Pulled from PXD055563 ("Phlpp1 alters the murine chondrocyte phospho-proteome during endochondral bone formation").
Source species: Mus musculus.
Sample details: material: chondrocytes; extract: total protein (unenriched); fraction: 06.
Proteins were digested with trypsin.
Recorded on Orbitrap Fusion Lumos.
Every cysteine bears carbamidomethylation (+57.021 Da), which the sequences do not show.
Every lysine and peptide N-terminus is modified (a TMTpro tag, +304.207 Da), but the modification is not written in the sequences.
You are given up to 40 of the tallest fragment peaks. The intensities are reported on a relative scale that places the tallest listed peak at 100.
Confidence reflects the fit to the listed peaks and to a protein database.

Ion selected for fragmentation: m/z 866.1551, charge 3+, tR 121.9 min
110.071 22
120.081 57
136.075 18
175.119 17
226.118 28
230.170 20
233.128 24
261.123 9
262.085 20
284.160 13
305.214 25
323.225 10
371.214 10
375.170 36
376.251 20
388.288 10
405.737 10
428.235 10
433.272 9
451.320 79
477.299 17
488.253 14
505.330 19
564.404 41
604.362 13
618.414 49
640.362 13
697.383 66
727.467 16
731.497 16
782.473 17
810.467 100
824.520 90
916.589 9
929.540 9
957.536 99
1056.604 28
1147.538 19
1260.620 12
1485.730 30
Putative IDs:
  ATYGLFVGSSGSLDLPYLK (prob. 0.99)
Calculated monoisotopic mass: 2595.4445 Da | Backbone bonds with an ion: 11 of 18 | Protein: Chondroitin sulfate proteoglycan 4 (Cspg4, Q8VHY0) | Species: Mus musculus | Observed mass: 2595.443 Da | Stretches of unproven order: G8-L15
Marked peaks:
mz,ion
810.47,b5
957.54,b6
824.52,y4
451.32,y1
697.38,b4
120.08,imm(F)
564.40,y2
1056.60,b7
305.21,tag ion
233.13,internal PY-CO
376.25,b1
136.08,imm(Y)
782.47,a5
477.30,b2
727.47,y3
640.36,b3
929.54,a6
261.12,internal PY